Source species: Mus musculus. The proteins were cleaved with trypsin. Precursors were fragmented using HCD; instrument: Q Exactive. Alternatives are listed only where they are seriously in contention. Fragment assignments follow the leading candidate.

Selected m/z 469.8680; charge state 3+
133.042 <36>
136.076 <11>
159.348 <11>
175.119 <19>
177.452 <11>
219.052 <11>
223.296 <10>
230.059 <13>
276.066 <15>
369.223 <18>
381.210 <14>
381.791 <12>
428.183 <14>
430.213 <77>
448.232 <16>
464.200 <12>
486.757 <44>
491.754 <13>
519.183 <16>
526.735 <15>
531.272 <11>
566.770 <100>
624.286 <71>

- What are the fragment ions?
  175.119 is y1; 369.223 is y3; 430.213 is y7++; 486.757 is y8++; 566.770 is y9++; 624.286 is y10++; 276.066 is b2; 133.042 is a1; 464.200 is parent-NH3+++

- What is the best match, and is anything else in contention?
  C(cam)DC(cam)IC(cam)SSRPPR 99%

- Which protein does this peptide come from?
  Platelet-derived growth factor D (Pdgfd, Q925I7), residues 360 to 370.